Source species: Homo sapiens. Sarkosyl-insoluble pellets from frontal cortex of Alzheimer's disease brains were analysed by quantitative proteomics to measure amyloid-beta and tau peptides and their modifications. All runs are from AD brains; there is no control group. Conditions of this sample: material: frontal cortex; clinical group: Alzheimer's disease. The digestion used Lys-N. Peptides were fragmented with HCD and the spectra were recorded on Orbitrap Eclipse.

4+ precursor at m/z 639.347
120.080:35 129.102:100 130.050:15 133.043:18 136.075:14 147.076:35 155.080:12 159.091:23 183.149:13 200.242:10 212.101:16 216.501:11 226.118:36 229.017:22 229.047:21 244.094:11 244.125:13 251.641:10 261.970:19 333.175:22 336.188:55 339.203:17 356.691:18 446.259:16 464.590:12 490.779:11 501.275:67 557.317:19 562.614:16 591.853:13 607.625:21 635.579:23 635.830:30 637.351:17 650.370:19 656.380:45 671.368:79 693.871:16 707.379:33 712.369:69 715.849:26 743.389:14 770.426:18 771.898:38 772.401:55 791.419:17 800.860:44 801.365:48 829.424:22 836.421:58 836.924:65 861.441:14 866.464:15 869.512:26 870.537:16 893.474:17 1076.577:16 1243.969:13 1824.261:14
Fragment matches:
- y(6)+, 671.368
- y(12)-H2O++, 712.369
- b(14)++ iso1, 836.924
- b(14)++, 836.421
- y(6)++, 336.188
- b(13)++ iso1, 772.401
- b(13)++, 771.898
- b(2)-H2O+, 226.118
- Imm-F, 120.080
- b(12)++, 707.379
- b(8)+, 869.512
- Imm-W, 159.091
- y(3)+, 333.175
- b(10)++, 557.317
- b(11)++, 650.370
- y(7)+, 770.426
- y(4)+, 446.259
- b(2)+, 244.125
Peptide candidates:
#1 KDTIARALPFWNEEIVPQIKEG (0.99)
Matched intensity: 43%